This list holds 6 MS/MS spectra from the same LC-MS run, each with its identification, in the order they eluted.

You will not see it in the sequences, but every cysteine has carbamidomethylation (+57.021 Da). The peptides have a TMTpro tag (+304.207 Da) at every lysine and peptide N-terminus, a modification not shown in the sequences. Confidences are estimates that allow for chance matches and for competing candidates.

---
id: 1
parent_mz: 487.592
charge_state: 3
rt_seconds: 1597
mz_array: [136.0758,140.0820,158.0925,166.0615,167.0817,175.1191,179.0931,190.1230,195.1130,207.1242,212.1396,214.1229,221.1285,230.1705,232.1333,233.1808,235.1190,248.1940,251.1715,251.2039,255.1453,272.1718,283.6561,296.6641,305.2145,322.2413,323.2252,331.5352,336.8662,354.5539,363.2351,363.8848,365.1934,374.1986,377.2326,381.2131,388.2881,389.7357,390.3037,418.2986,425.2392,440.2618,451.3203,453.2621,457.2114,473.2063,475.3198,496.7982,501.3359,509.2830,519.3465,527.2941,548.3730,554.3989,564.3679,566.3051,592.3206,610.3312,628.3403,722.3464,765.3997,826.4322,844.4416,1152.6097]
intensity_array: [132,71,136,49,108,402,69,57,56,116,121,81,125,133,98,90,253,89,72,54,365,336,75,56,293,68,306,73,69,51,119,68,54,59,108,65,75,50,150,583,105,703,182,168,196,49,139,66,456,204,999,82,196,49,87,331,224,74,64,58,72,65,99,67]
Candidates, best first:
#1 ITPHT[+79.9663]SPAPR, probability 85%
#2 ITPHTS[+79.9663]PAPR, probability 10%
#3 IT[+79.9663]PHTSPAPR, probability 5%
The peaks do not settle the modification site.
Elemental formula: C55[13C]7H103N16[15N]2O20P
Monoisotopic mass: 1459.7509 Da
Annotated peaks (best match): y1-NH3 at 158.09; y1 at 175.12; PH-CO internal at 207.12; PH internal at 235.12; y2-NH3 at 255.15; y2 at 272.17; tag ion at 305.21; y7-H3PO4++ at 374.20; b4++ at 377.23; a1 at 390.30; b1 at 418.30; y4 at 440.26; b2-H2O at 501.34; y5-H2O at 509.28; b2 at 519.35; y5 at 527.29; y6-H3PO4 at 610.33; y8-H3PO4 at 844.44

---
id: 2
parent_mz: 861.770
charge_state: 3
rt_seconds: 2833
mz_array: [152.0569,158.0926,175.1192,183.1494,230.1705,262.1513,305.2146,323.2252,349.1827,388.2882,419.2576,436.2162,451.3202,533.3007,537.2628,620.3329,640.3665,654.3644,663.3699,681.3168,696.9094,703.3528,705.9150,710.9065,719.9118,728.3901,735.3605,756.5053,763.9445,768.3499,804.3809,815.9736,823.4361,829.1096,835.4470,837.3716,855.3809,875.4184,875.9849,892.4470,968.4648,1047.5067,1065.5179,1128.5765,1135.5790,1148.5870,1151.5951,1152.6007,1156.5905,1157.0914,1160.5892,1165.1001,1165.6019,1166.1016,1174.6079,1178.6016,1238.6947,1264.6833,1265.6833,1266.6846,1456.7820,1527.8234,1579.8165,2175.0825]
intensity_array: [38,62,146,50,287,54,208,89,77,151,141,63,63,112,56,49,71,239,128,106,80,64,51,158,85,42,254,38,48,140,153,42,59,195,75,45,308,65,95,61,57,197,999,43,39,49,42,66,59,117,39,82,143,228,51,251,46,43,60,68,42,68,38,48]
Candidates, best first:
#1 NNSDS[+79.9663]AKLPISSGSTSSSR, probability 99%
Elemental formula: C90[13C]14H178N27[15N]4O42P
Monoisotopic mass: 2582.2834 Da
Annotated peaks: y1-NH3 at 158.09; y1 at 175.12; y2 at 262.15; tag ion at 305.21; y3 at 349.18; b1 at 419.26; y4 at 436.22; b2 at 533.30; y5 at 537.26; b3 at 620.33; b7-H3PO4++ at 654.36; y7 at 681.32; b7++ at 703.35; b8-H3PO4++ at 710.91; b4 at 735.36; y8 at 768.35; b5-H3PO4 at 804.38; b10-H3PO4++ at 815.97; p-H3PO4+++ at 829.11; y9-H2O at 837.37; y9 at 855.38; b6-H3PO4 at 875.42; y15-H3PO4++ at 875.98; y10 at 968.46; y11-H2O at 1047.51; y11 at 1065.52; y12-H2O at 1160.59; y12 at 1178.60

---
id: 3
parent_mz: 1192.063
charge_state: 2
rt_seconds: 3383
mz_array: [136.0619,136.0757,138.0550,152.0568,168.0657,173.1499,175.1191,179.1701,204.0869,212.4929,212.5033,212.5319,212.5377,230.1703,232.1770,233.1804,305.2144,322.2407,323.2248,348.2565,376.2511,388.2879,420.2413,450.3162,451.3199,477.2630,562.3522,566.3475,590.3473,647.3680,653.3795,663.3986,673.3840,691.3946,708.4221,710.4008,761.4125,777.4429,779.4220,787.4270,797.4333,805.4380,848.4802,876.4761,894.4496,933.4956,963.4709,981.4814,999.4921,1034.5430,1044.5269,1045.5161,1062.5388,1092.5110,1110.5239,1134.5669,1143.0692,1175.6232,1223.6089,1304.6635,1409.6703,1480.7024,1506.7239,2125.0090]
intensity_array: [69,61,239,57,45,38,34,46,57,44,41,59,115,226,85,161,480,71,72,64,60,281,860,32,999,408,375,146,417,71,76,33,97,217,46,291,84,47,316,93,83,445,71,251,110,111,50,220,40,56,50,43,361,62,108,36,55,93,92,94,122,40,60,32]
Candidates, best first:
#1 DGLTNAGELESDS[+79.9663]GSDK, probability 90%
#2 DGLTNAGELES[+79.9663]DSGSDK, probability 5%
The peaks do not settle the modification site.
Elemental formula: C82[13C]14H158N21[15N]4O42P
Monoisotopic mass: 2382.1085 Da
Annotated peaks (best match): tag ion at 305.21; b1 at 420.24; y1 at 451.32; b2 at 477.26; a3 at 562.35; y2 at 566.35; b3 at 590.35; y3 at 653.38; a4 at 663.40; b4-H2O at 673.38; b4 at 691.39; y4 at 710.40; a5 at 777.44; y5-H3PO4 at 779.42; b5-H2O at 787.43; b5 at 805.44; a6 at 848.48; b6 at 876.48; y6-H3PO4 at 894.45; b7 at 933.50; y7-H3PO4 at 981.48; a8 at 1034.54; b8-H2O at 1044.53; b8-NH3 at 1045.52; b8 at 1062.54; y8-H3PO4 at 1110.52; p-H3PO4++ at 1143.07; b9 at 1175.62; y9-H3PO4 at 1223.61; b10 at 1304.66; y11-H3PO4 at 1409.67; y12-H3PO4 at 1480.70; b12 at 1506.72

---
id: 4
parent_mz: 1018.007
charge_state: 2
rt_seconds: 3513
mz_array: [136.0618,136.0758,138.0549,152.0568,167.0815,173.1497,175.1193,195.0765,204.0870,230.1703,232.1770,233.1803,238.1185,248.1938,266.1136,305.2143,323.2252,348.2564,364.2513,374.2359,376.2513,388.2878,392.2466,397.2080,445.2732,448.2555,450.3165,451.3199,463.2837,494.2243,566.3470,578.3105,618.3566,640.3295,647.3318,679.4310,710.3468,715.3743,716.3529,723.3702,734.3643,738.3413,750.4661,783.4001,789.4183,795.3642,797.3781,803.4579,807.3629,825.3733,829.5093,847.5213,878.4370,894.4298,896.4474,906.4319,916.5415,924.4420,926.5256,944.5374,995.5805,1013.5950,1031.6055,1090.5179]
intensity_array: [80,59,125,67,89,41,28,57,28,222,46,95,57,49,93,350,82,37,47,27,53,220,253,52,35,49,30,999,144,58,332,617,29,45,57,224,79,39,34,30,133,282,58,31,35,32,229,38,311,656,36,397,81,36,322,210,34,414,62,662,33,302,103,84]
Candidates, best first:
#1 SADCSVPS[+79.9663]PALDK, probability 99%
Elemental formula: C71[13C]14H142N17[15N]4O31PS
Monoisotopic mass: 2033.9990 Da
Annotated peaks: tag ion at 305.21; a1 at 364.25; b1 at 392.25; PALD internal at 397.21; b2-H2O at 445.27; y1 at 451.32; b2 at 463.28; y2 at 566.35; b3 at 578.31; y9-H2O++ at 640.33; y3 at 679.43; a4 at 710.35; b4 at 738.34; y4 at 750.47; a5 at 797.38; b5-H2O at 807.36; b5 at 825.37; y5-H2O at 829.51; y5 at 847.52; a6 at 896.45; b6-H2O at 906.43; y6-H3PO4 at 916.54; b6 at 924.44; y7-H3PO4 at 1013.60; b8-H3PO4 at 1090.52

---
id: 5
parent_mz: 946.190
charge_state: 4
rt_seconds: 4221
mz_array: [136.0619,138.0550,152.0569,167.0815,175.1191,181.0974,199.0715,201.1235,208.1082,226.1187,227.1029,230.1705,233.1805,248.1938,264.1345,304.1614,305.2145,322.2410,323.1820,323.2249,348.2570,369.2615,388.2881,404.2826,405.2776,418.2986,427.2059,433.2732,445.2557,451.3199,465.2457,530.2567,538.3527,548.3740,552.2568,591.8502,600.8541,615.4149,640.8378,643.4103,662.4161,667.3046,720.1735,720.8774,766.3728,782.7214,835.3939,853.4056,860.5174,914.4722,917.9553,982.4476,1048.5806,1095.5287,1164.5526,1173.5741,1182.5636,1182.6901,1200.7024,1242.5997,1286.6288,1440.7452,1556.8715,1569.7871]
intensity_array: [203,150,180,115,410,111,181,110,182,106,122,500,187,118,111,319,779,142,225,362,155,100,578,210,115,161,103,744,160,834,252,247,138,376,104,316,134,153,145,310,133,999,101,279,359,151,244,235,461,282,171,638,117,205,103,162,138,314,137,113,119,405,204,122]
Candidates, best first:
#1 CSDVSELSSS[+79.9663]PPGPYHQEPYMSKPEER, probability 85%
#2 CSDVSELSS[+79.9663]SPPGPYHQEPYMSKPEER, probability 10%
#3 CSDVSELSSSPPGPY[+79.9663]HQEPYMSKPEER, probability 5%
The peaks do not settle the modification site.
Elemental formula: C147[13C]14H248N37[15N]4O57PS2
Monoisotopic mass: 3780.7298 Da
Annotated peaks (best match): y1 at 175.12; y2 at 304.16; tag ion at 305.21; b1 at 465.25; y4 at 530.26; PGPYH internal at 552.26; b3 at 667.30; y9++ at 720.88; b4 at 766.37; y17+++ at 782.72; b5-H2O at 835.39; b5 at 853.41; y12++ at 917.96; b6 at 982.45; b7 at 1095.53; b8-H2O at 1164.55; y17++ at 1173.57; b8 at 1182.56; y9 at 1440.75; y10 at 1569.79

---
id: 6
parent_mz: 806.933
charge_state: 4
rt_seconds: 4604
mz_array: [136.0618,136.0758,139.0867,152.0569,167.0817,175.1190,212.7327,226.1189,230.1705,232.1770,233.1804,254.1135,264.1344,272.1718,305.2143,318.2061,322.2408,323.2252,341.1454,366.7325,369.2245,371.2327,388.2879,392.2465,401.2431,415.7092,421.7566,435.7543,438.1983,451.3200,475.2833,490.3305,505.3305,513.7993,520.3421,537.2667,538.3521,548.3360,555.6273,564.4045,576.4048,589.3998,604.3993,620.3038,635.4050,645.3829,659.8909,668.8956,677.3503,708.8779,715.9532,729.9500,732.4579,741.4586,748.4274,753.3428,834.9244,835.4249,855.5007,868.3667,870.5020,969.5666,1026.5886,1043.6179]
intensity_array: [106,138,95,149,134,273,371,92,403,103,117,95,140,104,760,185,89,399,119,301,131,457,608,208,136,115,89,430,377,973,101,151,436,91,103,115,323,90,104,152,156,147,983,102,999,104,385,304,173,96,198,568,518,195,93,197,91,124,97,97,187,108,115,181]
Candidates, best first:
#1 SLVHEVGKPPQDVTDDS[+79.9663]PPSK, probability 90%
#2 SLVHEVGKPPQDVT[+79.9663]DDSPPSK, probability 5%
The peaks do not settle the modification site.
Elemental formula: C120[13C]21H230N29[15N]6O47P
Monoisotopic mass: 3223.6948 Da
Annotated peaks (best match): PQ internal at 226.12; tag ion at 305.21; y3++ at 318.21; PQD internal at 341.15; y4++ at 366.73; b4++ at 371.23; b1 at 392.25; y5-H3PO4++ at 401.24; b5++ at 435.75; PPQD internal at 438.20; y1 at 451.32; GK internal at 490.33; b2 at 505.33; b7++ at 513.80; y2-H2O at 520.34; PPQDV internal at 537.27; y2 at 538.35; a3 at 576.40; VGK internal at 589.40; b3 at 604.40; y3 at 635.41; b8++ at 729.95; y4 at 732.46; b4 at 741.46; y13-H3PO4++ at 834.92; y13-H3PO4++ iso1 at 835.42; b5 at 870.50; b6 at 969.57; b7 at 1026.59

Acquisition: The sample under study is from Mus musculus. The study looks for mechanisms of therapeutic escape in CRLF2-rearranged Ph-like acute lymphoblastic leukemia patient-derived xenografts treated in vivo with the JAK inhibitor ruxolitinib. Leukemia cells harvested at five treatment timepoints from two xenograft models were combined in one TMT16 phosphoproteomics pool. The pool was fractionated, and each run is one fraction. Conditions of this sample: run type: fraction series; material: leukemia cells from xenograft; health: CRLF2-rearranged Ph-like B-cell acute lymphoblastic leukemia; treatment: ruxolitinib in vivo; extract: TiO2 phosphopeptide enrichment; mixed channels: ruxolitinib 0, 3, 7, 28, 56 days in two xenograft models; fraction: 16. For digestion, trypsin was used. The instrument in this experiment was Q Exactive HF; ions were fragmented by HCD.